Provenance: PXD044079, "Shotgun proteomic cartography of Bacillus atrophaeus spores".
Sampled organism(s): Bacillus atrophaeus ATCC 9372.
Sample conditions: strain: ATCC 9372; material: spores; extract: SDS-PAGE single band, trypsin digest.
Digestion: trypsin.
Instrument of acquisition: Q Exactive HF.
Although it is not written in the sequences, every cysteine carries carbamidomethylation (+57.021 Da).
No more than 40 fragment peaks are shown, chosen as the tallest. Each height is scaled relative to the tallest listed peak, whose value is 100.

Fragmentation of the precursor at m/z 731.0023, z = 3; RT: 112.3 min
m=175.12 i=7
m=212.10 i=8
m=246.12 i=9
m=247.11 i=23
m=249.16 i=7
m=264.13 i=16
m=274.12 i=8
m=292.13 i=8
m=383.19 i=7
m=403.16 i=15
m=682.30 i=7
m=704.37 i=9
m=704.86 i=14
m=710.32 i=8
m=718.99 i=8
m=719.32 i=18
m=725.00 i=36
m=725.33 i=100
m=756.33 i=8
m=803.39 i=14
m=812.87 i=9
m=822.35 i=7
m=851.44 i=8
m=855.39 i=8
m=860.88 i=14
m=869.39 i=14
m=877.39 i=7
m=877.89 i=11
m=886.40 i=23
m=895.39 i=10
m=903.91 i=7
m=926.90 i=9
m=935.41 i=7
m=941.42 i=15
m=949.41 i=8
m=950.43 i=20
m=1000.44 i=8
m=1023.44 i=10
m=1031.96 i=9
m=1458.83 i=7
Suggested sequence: unidentified